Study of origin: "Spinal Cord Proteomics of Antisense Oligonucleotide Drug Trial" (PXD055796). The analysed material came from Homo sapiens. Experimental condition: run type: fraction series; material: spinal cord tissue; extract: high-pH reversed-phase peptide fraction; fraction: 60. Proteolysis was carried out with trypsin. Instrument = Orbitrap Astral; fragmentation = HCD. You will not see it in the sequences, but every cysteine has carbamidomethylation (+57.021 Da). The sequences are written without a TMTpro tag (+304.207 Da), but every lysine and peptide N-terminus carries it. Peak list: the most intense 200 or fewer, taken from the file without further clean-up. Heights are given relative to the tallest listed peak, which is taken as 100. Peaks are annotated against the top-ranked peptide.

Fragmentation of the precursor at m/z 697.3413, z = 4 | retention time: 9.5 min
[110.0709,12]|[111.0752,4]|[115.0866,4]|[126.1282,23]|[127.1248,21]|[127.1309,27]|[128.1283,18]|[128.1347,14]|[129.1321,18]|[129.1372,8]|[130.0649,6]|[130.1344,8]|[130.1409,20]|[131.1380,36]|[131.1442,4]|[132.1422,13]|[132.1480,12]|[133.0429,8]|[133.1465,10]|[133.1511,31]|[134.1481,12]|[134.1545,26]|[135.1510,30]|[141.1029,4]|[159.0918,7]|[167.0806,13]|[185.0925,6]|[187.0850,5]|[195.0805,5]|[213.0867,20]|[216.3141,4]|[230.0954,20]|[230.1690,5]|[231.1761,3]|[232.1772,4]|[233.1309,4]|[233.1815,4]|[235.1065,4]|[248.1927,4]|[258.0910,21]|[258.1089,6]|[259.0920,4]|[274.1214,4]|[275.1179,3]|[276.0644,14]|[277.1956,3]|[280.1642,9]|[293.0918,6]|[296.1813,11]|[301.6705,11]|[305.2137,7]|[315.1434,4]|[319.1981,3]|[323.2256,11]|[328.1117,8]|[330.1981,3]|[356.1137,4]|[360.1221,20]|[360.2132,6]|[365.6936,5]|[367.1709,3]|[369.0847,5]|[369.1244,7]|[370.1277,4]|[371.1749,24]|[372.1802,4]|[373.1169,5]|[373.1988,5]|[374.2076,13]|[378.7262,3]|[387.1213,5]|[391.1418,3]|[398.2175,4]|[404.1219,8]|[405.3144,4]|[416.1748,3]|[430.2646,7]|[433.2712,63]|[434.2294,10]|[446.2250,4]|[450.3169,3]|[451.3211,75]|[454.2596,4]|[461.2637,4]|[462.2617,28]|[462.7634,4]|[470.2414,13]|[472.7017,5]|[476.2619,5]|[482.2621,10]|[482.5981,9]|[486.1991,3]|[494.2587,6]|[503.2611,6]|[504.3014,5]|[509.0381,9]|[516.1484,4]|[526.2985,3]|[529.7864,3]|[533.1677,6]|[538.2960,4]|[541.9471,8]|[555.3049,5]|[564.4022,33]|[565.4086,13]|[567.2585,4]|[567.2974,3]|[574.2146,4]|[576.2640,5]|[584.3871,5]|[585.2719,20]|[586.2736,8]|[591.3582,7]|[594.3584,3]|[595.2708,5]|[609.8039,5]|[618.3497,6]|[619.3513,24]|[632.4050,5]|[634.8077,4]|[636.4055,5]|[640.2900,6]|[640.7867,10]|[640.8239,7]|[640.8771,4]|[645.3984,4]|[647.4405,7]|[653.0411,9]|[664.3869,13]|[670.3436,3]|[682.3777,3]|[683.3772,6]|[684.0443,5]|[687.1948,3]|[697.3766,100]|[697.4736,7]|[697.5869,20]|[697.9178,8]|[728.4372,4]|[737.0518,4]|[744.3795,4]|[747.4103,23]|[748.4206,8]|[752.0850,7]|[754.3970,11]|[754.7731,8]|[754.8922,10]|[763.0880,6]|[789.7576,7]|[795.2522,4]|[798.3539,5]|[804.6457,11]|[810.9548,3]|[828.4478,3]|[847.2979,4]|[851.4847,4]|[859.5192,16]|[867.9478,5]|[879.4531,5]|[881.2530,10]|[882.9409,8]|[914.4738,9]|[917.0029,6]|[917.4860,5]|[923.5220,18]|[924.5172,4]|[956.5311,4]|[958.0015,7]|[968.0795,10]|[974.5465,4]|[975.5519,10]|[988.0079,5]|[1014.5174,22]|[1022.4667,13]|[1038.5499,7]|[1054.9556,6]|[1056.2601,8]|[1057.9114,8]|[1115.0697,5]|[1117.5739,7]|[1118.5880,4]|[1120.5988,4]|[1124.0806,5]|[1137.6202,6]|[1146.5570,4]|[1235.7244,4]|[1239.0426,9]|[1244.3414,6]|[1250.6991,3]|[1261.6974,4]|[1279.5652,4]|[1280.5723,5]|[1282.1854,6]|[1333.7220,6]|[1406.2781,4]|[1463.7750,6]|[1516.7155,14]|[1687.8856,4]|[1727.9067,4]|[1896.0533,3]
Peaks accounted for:
y1+: 451.32
y2+: 564.40
y5+: 923.52
y5++: 462.26
y6+: 1038.55
y7+: 1137.62
y8+: 1250.70
y10++: 754.40
y12++: 882.94
b1+: 433.27
b2+: 619.35
b3+: 747.41
b5+: 1022.47
b7+: 1279.57
y3-CH4SO+: 647.44
y5-CH4SO+: 859.52
y5-CH4SO++: 430.26
y6-CH4SO+: 974.55
y7-NH3+: 1120.60
a2+: 591.36
internal DPD: 328.11
internal PDM(ox): 360.12
internal PCL: 371.17
internal QCD: 404.12
internal PCLV: 470.24
internal CDQE: 533.17
internal PCLVD: 585.27
immonium C(cam): 133.04
immonium W: 159.09
tag ion: 305.21
reporter ion: 126.13
reporter ion: 127.12
reporter ion: 127.13
reporter ion: 128.13
reporter ion: 128.13
reporter ion: 129.13
reporter ion: 129.14
reporter ion: 130.13
reporter ion: 130.14
reporter ion: 131.14
reporter ion: 131.14
reporter ion: 132.14
reporter ion: 132.15
reporter ion: 133.15
reporter ion: 133.15
reporter ion: 134.15
reporter ion: 134.15
reporter ion: 135.15
internal PCL 13C: 372.18
y5++ 13C: 462.76
y2+ 13C: 565.41
internal PCLVD 13C: 586.27
b3+ 13C: 748.42
y10++ 13C: 754.89
y5+ 13C: 924.52
b7+ 13C: 1280.57
Suggested sequence: QWQCDQEPCLVDPDM(ox)IK
Conf.: 99%
Chemical formula: C107[13C]14H190N26[15N]4O38S3
Monoisotopic mass: 2785.3371 Da
Error: -0.3 ppm
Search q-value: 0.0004
Protein: Tubulointerstitial nephritis antigen-like (TINAGL1, Q9GZM7)
Position in protein: 132-148
Species: Homo sapiens